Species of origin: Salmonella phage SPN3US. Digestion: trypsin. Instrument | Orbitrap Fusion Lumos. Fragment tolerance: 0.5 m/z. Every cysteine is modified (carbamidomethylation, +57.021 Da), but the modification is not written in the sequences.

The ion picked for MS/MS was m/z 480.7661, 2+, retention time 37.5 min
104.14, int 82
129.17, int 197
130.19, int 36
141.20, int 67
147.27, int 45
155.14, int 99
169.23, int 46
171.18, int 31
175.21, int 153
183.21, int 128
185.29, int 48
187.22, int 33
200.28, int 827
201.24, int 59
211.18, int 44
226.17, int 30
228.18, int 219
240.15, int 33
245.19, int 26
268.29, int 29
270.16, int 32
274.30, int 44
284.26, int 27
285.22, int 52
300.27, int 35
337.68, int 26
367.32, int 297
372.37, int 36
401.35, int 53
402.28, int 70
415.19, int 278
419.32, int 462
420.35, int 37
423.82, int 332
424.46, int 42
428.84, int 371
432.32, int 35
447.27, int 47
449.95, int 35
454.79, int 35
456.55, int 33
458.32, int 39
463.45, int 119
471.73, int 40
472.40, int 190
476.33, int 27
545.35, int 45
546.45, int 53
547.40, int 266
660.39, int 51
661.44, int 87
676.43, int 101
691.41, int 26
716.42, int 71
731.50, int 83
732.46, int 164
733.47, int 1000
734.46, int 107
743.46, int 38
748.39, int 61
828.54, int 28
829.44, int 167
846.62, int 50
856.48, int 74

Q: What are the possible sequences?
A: {"NLGEKPFR": "99%"}

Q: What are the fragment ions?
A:
  175.21 y1
  200.28 a2
  211.18 b2-17
  228.18 b2
  268.29 b3-17
  285.22 b3
  367.32 y6^2+
  401.35 y3-18
  402.28 y3-17
  419.32 y3
  420.35 y3 iso1
  423.82 y7^2+
  547.40 y4
  676.43 y5
  716.42 y6-17
  733.47 y6
  734.46 y6 iso1
  828.54 y7-18
  829.44 y7-17
  846.62 y7

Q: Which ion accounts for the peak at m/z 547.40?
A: m/z 547.40: y4, the last 4 residues (KPFR), charge 1+.

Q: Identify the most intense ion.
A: Ion: y6. m/z: 733.47. Corresponds to the last 6 residues (GEKPFR), charge 1+.